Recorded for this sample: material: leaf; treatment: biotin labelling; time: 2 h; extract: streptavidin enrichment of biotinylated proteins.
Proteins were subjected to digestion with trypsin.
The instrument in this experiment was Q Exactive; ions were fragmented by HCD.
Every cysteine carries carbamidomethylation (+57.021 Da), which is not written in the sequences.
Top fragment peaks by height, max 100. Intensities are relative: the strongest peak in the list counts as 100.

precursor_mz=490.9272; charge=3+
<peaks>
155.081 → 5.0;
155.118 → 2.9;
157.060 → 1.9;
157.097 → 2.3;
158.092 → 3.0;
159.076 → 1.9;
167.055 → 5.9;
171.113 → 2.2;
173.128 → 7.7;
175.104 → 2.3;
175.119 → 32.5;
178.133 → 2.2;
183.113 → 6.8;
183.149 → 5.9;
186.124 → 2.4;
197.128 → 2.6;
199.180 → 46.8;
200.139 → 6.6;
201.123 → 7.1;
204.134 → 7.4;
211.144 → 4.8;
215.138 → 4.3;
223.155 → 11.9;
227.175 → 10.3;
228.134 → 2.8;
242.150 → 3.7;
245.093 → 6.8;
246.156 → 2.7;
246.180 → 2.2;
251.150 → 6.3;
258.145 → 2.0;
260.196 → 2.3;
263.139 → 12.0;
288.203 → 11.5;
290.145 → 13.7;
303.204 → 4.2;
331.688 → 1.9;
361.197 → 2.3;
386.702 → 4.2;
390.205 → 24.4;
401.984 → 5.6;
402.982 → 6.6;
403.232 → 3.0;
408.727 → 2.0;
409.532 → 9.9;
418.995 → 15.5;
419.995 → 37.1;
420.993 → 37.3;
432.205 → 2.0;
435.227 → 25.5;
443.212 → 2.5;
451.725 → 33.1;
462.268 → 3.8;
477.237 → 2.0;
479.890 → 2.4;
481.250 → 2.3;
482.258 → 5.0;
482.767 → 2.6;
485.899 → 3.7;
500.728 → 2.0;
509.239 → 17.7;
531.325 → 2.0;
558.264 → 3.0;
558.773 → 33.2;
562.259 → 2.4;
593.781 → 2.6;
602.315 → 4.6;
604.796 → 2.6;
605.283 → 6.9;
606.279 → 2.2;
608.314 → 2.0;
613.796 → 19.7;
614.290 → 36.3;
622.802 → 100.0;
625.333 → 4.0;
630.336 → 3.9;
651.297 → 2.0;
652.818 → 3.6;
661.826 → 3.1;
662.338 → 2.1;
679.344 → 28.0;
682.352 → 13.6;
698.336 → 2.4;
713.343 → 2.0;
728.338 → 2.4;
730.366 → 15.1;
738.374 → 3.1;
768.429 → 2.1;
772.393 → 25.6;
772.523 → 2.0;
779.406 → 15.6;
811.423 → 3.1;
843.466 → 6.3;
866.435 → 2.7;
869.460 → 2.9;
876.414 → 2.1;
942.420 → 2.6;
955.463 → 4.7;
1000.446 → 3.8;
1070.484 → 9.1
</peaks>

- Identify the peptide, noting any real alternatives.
  IIQVDNNVREDR - 0.99

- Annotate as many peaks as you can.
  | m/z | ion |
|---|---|
| 158.092 | y1-NH3 |
| 175.119 | y1 |
| 199.180 | a2 |
| 200.139 | internal QV-CO |
| 227.175 | b2 |
| 228.134 | internal QV |
| 242.150 | internal IQ |
| 290.145 | y2 |
| 443.212 | y7-NH3++ |
| 451.725 | y7++ |
| 500.728 | y8-NH3++ |
| 509.239 | y8++ |
| 558.264 | y4-NH3 |
| 558.773 | y9++ |
| 613.796 | y10-H2O++ |
| 614.290 | y10-NH3++ |
| 622.802 | y10++ |
| 679.344 | y11++ |
| 779.406 | b7-H2O |
| 1000.446 | y8-NH3 |

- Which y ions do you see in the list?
  y1, y2, y7, y8, y9, y10 and y11.

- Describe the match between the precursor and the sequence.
  Computed m/z 490.9268, giving +0.8 ppm error.